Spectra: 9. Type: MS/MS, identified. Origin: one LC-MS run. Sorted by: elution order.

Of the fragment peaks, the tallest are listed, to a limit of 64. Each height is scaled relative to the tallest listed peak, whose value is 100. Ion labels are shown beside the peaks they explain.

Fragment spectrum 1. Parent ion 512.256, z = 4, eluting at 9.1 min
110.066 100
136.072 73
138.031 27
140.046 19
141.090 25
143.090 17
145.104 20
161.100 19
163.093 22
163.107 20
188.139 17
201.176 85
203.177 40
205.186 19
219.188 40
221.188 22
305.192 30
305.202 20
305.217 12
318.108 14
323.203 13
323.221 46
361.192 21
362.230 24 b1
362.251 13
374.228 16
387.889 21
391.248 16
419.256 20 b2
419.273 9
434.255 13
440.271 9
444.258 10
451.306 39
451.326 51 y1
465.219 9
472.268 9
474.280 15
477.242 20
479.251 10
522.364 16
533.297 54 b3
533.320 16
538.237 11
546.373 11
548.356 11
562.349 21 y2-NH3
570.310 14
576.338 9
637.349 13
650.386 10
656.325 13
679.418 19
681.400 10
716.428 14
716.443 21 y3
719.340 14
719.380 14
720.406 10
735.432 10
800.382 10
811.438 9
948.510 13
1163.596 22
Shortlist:
1. (+304.21)-GGNADYAMDMHQK(+304.21) - 90%
Formula: C72[13C]14H136N24[15N]2O27S2
Stretches of unproven order: A4-M10, H11-Q12

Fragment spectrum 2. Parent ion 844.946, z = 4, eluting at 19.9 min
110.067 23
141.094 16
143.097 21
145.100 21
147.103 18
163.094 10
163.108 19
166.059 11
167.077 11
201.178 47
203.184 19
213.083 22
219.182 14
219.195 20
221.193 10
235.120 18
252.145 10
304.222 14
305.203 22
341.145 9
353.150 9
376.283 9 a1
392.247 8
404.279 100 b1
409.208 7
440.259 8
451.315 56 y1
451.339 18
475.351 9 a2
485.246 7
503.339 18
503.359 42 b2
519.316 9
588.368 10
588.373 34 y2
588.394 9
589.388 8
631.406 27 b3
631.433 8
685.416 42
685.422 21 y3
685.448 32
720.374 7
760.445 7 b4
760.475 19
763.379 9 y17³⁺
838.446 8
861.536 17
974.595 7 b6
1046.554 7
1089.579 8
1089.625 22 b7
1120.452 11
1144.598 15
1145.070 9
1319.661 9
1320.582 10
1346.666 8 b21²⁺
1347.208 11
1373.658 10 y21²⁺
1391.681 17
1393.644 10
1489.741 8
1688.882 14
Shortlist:
1. (+304.21)-VVQETIDPDASIEYRPNTEDDPHK(+304.21) - 90%
Formula: C132[13C]14H230N38[15N]2O51
Stretches of unproven order: T5-I6, P8-D21

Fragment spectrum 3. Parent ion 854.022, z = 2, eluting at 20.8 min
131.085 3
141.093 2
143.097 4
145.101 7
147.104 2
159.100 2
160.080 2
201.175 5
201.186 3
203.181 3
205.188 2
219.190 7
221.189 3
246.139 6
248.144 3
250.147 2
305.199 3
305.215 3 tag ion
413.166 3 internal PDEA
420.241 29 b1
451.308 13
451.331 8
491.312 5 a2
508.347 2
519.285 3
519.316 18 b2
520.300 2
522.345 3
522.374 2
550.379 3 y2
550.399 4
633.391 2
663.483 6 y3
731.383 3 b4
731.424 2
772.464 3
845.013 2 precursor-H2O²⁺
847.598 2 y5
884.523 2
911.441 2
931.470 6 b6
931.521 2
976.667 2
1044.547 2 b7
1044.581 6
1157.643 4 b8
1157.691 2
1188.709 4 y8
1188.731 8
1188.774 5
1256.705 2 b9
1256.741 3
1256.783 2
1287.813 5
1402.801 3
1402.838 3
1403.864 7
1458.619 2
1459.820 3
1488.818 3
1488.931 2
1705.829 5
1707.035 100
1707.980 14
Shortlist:
1. (+304.21)-DVPDEAILVK(+304.21) - 99%
Formula: C63[13C]14H131N17[15N]2O23
Stretches of unproven order: P3-D4

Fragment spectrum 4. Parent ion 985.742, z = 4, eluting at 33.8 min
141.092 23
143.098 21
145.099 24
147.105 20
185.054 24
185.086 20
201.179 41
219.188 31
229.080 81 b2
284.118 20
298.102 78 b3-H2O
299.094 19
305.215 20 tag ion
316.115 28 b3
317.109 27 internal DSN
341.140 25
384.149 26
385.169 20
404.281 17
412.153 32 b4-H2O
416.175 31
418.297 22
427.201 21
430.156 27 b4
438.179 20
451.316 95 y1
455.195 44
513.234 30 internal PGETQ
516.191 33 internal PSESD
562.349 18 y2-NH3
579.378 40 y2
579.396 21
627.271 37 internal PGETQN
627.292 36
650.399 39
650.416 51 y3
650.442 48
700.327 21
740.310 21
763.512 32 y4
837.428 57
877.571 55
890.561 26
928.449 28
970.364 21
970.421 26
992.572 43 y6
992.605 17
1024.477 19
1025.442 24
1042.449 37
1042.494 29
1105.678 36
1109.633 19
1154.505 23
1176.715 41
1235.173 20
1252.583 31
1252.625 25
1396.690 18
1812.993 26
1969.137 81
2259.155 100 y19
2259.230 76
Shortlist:
1. (+42.01)-ADSNPSSGSPGETQNPIPDGNAPSESDLALDNLAQK(+304.21) - 90%
Formula: C156[13C]7H259N46[15N]O66
Stretches of unproven order: A1-D2, P5-I17, P18-L30, D31-N32

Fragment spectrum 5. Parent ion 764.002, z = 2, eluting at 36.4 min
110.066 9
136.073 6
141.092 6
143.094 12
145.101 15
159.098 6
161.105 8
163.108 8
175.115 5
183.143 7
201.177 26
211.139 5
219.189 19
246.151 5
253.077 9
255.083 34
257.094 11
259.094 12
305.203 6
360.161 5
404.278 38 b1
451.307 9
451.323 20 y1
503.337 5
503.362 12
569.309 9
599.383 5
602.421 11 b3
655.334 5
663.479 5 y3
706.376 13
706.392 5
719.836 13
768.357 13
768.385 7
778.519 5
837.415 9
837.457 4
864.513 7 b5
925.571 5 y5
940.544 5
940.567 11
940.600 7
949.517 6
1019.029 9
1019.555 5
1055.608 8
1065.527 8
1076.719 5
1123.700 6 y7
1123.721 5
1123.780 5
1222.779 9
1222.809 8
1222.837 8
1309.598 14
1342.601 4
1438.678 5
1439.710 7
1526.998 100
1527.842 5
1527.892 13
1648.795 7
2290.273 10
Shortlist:
1. (+304.21)-VVVFDLVK(+304.21) - 90%
Formula: C59[13C]14H123N15[15N]2O17
Stretches of unproven order: F4-D5, L6-V7

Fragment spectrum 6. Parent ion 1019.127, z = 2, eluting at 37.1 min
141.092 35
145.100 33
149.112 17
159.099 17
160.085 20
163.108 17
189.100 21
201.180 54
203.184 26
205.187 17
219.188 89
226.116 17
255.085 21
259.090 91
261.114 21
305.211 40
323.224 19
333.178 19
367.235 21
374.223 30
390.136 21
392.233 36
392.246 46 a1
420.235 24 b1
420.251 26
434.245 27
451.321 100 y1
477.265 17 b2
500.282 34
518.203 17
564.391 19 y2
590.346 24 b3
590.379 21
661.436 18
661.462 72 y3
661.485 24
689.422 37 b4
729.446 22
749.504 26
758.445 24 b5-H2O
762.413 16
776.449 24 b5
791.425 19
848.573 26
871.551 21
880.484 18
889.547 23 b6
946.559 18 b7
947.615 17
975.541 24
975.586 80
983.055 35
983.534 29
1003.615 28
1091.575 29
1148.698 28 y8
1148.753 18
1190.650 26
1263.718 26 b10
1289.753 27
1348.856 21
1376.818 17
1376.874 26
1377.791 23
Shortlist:
1. (+304.21)-DGIVSLGGPYIPLK(+304.21) - 99%
Formula: C81[13C]14H157N21[15N]2O25
Stretches of unproven order: G8-Y10

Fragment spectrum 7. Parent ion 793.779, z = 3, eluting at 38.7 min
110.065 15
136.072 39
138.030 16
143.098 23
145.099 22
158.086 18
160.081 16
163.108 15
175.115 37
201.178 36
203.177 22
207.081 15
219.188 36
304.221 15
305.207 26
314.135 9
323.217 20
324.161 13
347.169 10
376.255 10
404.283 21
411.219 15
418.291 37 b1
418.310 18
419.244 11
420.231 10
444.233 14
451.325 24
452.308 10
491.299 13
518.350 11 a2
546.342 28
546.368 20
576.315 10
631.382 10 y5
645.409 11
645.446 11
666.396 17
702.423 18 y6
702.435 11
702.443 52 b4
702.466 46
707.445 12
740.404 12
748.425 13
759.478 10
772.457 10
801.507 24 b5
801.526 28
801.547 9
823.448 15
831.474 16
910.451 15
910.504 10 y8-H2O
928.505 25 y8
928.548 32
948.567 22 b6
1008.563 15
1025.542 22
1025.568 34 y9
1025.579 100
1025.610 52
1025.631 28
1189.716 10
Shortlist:
1. (+304.21)-IQVGVFSATM(+15.99)PPEALEITR - 90%
Formula: C99[13C]7H175N26[15N]O32S
Stretches of unproven order: Q2-G4, S7-M10, P12-E13, L15-R19

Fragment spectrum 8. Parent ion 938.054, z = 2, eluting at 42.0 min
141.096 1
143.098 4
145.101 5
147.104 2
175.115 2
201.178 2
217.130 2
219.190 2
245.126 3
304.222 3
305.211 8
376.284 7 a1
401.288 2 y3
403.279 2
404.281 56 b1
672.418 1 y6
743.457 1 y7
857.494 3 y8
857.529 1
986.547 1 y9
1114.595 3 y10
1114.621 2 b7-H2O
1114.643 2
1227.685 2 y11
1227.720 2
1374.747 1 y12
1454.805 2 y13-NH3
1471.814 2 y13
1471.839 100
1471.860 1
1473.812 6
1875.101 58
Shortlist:
1. (+304.21)-VPFIQENAAAELLR - 90%
Formula: C78[13C]7H139N22[15N]O24
Stretches of unproven order: A9-E11, L12-R14

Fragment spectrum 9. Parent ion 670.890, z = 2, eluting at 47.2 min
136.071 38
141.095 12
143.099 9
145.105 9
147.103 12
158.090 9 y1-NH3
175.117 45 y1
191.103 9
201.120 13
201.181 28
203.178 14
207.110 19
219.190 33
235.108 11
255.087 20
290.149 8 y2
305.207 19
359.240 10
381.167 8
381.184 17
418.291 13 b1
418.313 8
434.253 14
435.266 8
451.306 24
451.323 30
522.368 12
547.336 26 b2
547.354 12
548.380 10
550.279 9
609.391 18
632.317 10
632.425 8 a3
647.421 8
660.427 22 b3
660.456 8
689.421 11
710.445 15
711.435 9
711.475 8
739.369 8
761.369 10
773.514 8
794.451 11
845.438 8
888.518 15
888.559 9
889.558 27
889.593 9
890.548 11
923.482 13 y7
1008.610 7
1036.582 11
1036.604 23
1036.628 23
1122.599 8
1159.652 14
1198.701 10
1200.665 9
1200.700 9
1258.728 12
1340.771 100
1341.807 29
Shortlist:
1. (+304.21)-LELMLFDR - 90%
Formula: C54[13C]7H101N14[15N]O16S
Stretches of unproven order: M4-F6

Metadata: The sample was sourced from Arachis hypogaea. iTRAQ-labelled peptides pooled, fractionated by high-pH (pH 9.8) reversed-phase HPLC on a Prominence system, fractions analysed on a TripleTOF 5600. Conditions of this sample: run type: fraction series; material: shell; extract: high-pH reversed-phase peptide fraction; itraq channels: mixed treatment conditions. The digesting enzyme was trypsin. The spectra were recorded on TripleTOF 5600.